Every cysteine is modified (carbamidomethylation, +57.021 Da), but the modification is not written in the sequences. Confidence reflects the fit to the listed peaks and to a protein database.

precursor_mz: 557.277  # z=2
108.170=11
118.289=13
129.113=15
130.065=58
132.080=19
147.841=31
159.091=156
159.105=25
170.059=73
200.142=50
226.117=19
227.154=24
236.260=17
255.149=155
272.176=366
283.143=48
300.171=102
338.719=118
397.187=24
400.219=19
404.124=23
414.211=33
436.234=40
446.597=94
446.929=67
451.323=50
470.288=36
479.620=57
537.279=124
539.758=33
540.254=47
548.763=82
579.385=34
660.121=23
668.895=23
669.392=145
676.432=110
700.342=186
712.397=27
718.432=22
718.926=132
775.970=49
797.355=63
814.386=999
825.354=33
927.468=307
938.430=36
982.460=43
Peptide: WLNYTNFR (confident)
Formula: C53H72N14O13
Monoisotopic mass: 1112.5403 Da
Explained intensity: 59%
Bonds covered: 5 of 7
Neutral mass: 1112.539 Da
Termini: one end was not made by the enzyme
Order not fixed by the main ion series: N6-R8
Peak identities:
  814.386 y6
  272.176 a2
  927.468 y7
  700.342 y5
  159.091 imm. W
  537.279 y4
  300.171 b2
  548.763 parent-NH3++
  797.355 y6-NH3
  436.234 y3
  414.211 b3
  397.187 b3-NH3
  129.113 imm. R

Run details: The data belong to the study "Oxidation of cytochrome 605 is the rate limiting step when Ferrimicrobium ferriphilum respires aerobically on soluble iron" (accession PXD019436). Organism(s): Ferrimicrobium acidiphilum DSM 19497. The sample: strain: DSM 19497; material: cells. Digestion enzyme: trypsin. Data were collected with HCD fragmentation on Orbitrap Fusion.